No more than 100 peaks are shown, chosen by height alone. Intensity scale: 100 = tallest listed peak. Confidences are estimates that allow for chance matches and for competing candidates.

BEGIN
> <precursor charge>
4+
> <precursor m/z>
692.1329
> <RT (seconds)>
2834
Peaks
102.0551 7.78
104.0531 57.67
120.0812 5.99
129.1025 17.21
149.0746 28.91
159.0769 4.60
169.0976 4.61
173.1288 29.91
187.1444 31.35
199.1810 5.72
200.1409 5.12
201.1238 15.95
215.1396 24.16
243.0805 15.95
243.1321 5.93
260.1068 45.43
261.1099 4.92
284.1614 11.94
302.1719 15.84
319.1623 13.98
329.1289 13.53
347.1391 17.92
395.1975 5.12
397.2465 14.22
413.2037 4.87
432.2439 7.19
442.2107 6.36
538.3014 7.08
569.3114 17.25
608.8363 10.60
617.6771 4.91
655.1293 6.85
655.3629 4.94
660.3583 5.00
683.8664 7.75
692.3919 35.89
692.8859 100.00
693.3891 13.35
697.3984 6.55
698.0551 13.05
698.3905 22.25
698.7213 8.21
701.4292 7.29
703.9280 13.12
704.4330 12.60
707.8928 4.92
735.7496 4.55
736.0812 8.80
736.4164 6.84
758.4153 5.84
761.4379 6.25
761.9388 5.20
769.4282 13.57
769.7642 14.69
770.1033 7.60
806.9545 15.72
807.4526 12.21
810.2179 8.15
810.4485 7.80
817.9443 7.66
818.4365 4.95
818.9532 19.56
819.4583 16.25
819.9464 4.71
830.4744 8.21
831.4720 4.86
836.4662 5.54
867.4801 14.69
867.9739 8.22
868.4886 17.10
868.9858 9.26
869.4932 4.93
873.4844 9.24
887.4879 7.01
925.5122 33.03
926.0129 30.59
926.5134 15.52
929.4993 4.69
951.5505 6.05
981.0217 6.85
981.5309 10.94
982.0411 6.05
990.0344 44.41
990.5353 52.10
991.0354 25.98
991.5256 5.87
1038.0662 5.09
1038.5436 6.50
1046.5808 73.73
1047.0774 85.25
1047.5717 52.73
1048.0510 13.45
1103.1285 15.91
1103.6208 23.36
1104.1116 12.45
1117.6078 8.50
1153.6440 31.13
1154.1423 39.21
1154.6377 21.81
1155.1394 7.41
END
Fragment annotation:
* 319.16 = y3 +KGD
* 432.24 = y4 +I
* 569.31 = y5 +H
* 697.40 = y6 +K
* 703.93 = y12++
* 761.44 = y13++ +D
* 818.95 = y14++ +D
* 868.49 = y15++ +V
* 925.51 = y16++ +N
* 990.03 = y17++ +E
* 660.36 = y17+++
* 1046.58 = y18++ +L
* 698.06 = y18+++
* 1103.13 = y19++ +I
* 735.75 = y19+++
* 1153.64 = y20++ +T
* 769.43 = y20+++
* 260.11 = b2 +MQ
* 347.14 = b3 +S
* 810.45 = y14-NH3++
* 981.02 = y17-H2O++
* 981.53 = y17-NH3++
* 1038.07 = y18-NH3++
* 243.08 = b2-NH3
* 329.13 = b3-H2O
* 442.21 = b4-H2O
* 173.13 = int SI-CO
* 187.14 = int IT-CO
* 201.12 = int SI
* 215.14 = int IT
* 243.13 = int LE
* 284.16 = int SIT-H2O
* 302.17 = int SIT
* 102.06 = imm. E
* 104.05 = imm. M
* 261.11 = b2 isotope
* 698.39 = y18+++ isotope
* 698.72 = y18+++ 2nd isotope
* 704.43 = y12++ isotope
* 736.08 = y19+++ isotope
* 736.42 = y19+++ 2nd isotope
* 761.94 = y13++ isotope
* 769.76 = y20+++ isotope
* 770.10 = y20+++ 2nd isotope
* 819.46 = y14++ isotope
* 868.99 = y15++ isotope
* 869.49 = y15++ 2nd isotope
* 926.01 = y16++ isotope
* 926.51 = y16++ 2nd isotope
* 982.04 = y17-NH3++ isotope
* 990.54 = y17++ isotope
* 991.04 = y17++ 2nd isotope
* 1047.08 = y18++ isotope
* 1047.57 = y18++ 2nd isotope
* 1103.62 = y19++ isotope
* 1154.14 = y20++ isotope
* 1154.64 = y20++ 2nd isotope
* 1155.14 = y20++ 3rd isotope
Rank 1: MQSITILENVDDIRDVLLKHIKGD (prob. 0.99)
Molecular formula: C120H205N33O39S
Theoretical neutral mass: 2764.4793 Da
Share of listed intensity explained: 71%
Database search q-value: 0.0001
Protein match: Flavoprotein related protein (MMP1167, Q6LY26)
Protein positions: 161-184
Protein's organism: Methanococcus maripaludis
Order taken from the database: M1-Q2, I13-L18, K22-D24

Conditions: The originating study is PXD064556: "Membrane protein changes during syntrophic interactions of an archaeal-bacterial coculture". The study covers Nitratidesulfovibrio vulgaris str. Hildenborough and Methanococcus maripaludis S2. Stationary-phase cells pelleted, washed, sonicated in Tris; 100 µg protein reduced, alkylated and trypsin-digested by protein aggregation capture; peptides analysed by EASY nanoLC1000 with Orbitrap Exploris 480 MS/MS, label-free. Conditions of this sample: treatment: monoculture; material: whole cells; medium: CCMA medium, anaerobic, 37 °C; time: stationary phase. Digestion enzyme: trypsin. MS2 spectra: HCD, acquired on Orbitrap Exploris 480.